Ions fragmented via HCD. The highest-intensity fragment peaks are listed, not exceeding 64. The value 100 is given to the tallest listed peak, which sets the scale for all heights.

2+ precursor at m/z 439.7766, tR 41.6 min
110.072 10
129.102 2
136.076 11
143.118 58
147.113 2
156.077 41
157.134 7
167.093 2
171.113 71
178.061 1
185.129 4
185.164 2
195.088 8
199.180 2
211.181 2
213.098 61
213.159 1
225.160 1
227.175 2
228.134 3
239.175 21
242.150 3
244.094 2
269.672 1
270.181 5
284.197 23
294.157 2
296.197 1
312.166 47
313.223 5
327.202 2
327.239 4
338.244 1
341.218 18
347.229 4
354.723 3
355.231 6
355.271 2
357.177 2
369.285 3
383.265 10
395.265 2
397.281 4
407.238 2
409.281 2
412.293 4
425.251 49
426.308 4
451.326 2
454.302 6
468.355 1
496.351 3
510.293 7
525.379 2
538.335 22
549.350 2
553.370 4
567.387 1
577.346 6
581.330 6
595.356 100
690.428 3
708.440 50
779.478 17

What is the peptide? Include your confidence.
1. VAIGIIVGH (confidence 99%)

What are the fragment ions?
156.077  y1
213.098  y2
312.166  y3
425.251  y4
538.335  y5
269.672  y5^2
595.356  y6
708.440  y7
354.723  y7^2
779.478  y8
171.113  b2
284.197  b3
341.218  b4
454.302  b5
567.387  b6
195.088  y2-H2O
294.157  y3-H2O
407.238  y4-H2O
143.118  a2
313.223  a4
426.308  a5
157.134  internal AI-CO
185.129  internal AI
185.164  internal IV-CO
199.180  internal II-CO
213.159  internal IV
227.175  internal II
242.150  internal AIG
270.181  internal IVG
355.231  internal AIGI
383.265  internal GIIV
397.281  internal IGII
110.072  immonium H

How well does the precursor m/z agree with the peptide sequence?
Calculation gives m/z 439.7765, hence an error of +0.1 ppm.

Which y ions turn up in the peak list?
y1, y2, y3, y4, y5, y6, y7 and y8.